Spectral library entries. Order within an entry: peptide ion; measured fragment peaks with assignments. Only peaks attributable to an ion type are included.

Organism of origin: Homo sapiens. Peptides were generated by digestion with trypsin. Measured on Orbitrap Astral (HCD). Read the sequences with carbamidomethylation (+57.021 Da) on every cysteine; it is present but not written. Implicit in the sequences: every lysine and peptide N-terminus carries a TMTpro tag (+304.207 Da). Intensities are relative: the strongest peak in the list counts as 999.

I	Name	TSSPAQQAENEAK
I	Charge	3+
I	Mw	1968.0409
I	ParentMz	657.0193
 ProductMz      Abund      label
================================
    169.10         92     int PA
    200.10        101     int AQ
    216.10         59  int EN-28
    226.08        155  int EN-18
    244.09        137     int EN
    257.12         64     int QQ
    297.15        358    int PAQ
    305.21         55    tag ion
    374.71        135   y4-17^2+
    383.22        115      y4^2+
    406.26        158         b1
    425.21         98   int PAQQ
    438.74         95   y5-18^2+
    451.32        609         y1
    493.29        146         b2
    522.36        721         y2
    538.29         78   y7-18^2+
    552.33        124         a3
    562.31        510      b3-18
    580.32        999         b3
    633.39        105      y3-18
    651.40        205         y3
    720.42        150         a5
    730.41         49      b5-18
    748.42        626         b5
    765.44        362         y4
    848.47        118         a6
    876.47        389         b6
    877.46        115      y5-17
    894.49        106         y5
    948.50         57      y6-17
    965.52        131         y6
   1004.53         89         b7
   1075.57         69         b8
   1204.61         86         b9
Match probability: 0.99